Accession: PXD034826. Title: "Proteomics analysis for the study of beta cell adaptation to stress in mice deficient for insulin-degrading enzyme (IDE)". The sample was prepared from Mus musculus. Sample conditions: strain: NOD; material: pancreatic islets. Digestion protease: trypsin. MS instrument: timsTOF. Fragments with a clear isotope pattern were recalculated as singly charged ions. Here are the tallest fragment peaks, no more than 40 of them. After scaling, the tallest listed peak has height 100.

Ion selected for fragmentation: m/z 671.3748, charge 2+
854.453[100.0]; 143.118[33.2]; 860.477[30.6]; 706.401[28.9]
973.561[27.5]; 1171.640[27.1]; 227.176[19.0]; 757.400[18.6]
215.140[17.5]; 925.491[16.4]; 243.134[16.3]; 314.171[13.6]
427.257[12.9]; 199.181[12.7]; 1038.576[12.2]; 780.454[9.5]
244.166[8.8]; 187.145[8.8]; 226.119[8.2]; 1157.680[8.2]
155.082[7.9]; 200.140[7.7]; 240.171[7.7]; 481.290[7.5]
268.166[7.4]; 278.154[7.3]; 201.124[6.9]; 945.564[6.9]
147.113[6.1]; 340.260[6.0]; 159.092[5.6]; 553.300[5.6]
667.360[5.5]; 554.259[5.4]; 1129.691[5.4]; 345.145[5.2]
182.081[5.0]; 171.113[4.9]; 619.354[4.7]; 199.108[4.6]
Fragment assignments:
ion	m/z
y1	147.113
y2	278.154
y5	619.354
y10	1171.640
b1	171.113
b2	268.166
a1	143.118
a2	240.171
Suggested sequence: [+57.0215]-IPDQLVILDMK
Confidence: 65%
Observed mass: 1340.735 Da